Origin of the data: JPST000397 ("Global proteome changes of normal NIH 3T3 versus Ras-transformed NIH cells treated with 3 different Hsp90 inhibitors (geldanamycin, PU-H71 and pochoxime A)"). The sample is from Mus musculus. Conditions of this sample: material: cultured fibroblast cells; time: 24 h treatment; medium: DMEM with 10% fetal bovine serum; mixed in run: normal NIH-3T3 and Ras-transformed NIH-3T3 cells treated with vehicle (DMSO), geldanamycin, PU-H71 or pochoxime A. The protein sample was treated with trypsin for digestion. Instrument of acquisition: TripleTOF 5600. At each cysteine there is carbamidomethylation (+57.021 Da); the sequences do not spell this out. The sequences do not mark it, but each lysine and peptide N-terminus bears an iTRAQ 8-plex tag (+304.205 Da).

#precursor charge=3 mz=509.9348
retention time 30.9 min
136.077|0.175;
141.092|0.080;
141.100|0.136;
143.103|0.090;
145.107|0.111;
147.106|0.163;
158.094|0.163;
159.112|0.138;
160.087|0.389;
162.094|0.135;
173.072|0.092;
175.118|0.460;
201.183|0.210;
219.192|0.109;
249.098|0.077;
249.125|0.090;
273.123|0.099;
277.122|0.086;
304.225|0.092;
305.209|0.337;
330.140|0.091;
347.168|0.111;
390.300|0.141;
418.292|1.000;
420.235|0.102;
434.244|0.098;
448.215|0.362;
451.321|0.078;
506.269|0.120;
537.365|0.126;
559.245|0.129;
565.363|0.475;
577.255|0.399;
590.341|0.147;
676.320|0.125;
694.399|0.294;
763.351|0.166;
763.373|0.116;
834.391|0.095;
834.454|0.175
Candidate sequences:
  LFEASVETGDR [99%]
Modified residues: only the fixed ones
Formula: C59[13C]7H106N17[15N]O23
Calculated mass: 1526.7883 Da
Precursor error: -3.8 ppm
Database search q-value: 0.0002
Observed mass: 1526.783 Da
Residues the ladder does not order: G9-D10
Assigned peaks:
* 158.094 = y1-NH3
* 175.118 = y1
* 273.123 = y2-NH3
* 305.209 = cleaved tag
* 330.140 = y3-NH3
* 347.168 = y3
* 390.300 = a1
* 418.292 = b1
* 448.215 = y4
* 537.365 = a2
* 559.245 = y5-H2O
* 565.363 = b2
* 577.255 = y5
* 676.320 = y6
* 694.399 = b3
* 763.351 = y7
* 834.391 = y8
* 834.454 = b5-H2O